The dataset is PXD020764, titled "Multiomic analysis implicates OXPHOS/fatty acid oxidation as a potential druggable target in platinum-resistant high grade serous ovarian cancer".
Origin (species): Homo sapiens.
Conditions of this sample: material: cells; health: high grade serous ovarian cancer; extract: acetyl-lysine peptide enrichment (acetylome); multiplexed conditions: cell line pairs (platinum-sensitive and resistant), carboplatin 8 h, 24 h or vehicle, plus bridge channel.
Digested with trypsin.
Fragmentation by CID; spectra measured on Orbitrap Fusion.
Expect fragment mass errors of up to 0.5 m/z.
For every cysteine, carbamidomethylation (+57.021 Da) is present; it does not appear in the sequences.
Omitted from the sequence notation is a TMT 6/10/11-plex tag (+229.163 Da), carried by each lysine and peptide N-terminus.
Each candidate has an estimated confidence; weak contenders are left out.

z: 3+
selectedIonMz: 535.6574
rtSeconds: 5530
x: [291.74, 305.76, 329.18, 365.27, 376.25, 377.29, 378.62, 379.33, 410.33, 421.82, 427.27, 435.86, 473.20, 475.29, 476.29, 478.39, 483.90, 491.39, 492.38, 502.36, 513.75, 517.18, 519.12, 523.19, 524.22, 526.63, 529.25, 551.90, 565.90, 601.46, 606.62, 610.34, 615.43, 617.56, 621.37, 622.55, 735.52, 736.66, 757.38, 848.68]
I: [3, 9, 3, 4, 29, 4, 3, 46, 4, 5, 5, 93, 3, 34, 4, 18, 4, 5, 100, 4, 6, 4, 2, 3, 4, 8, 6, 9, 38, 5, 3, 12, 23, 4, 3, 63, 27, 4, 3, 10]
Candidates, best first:
* ENHFLIFVK, 0.99
Modifications: only the fixed ones
Calculated monoisotopic mass: 1603.9492 Da
Mass error: +0.7 ppm
Share of listed intensity explained: 82%
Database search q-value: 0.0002
Species: Homo sapiens
Precursor neutral mass: 1603.950 Da
Fragment annotation:
305.76 → b_3^2
376.25 → y_1
377.29 → y_1+i
379.33 → b_4^2
435.86 → b_5^2
473.20 → b_2
475.29 → y_2
476.29 → y_2+i
492.38 → b_6^2
565.90 → b_7^2
610.34 → b_3
615.43 → b_8^2
622.55 → y_3
735.52 → y_4
736.66 → y_4+i
757.38 → b_4
848.68 → y_5